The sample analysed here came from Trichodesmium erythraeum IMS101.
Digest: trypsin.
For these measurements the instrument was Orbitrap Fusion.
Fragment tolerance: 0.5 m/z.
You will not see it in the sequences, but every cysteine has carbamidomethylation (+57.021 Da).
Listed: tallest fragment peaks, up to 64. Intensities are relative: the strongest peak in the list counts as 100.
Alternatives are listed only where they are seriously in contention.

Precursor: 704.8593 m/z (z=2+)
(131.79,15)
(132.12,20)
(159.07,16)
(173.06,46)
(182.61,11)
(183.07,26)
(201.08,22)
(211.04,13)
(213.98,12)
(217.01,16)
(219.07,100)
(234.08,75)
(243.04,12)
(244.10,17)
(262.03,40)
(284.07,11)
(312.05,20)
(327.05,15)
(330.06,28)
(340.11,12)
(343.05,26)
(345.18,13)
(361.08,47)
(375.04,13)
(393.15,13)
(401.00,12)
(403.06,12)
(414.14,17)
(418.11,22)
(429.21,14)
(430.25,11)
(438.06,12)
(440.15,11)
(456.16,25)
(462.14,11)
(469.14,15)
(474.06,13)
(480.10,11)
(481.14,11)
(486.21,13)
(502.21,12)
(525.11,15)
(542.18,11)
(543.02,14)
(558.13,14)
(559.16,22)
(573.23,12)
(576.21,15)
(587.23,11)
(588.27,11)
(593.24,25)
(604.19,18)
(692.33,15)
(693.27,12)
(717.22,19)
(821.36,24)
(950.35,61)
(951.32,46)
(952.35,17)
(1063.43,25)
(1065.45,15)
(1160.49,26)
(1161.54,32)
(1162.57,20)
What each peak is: 132.12 -> y1 +I; 219.07 -> y2 +S; 692.33 -> y7; 262.03 -> b2 +NF; 361.08 -> b3 +V; 418.11 -> b4 +G; 604.19 -> b5 +W; 717.22 -> b6 +L; 201.08 -> y2-H2O; 330.06 -> y3-H2O; 244.10 -> b2-H2O; 343.05 -> b3-H2O; 401.00 -> b4-NH3; 587.23 -> b5-NH3; 234.08 -> a2; 576.21 -> a5; 159.07 -> imm W
Candidate: NFVGWLGSSLESI - 99%
Modifications: none; Matched intensity: 37%; Backbone bonds with an ion: 7 of 12; From protein: Peptidase M61 (Tery_1038, Q117B4); Protein positions: 588-600; Protein's organism: Trichodesmium erythraeum; Order not fixed by the main ion series: N1-F2, G7-E11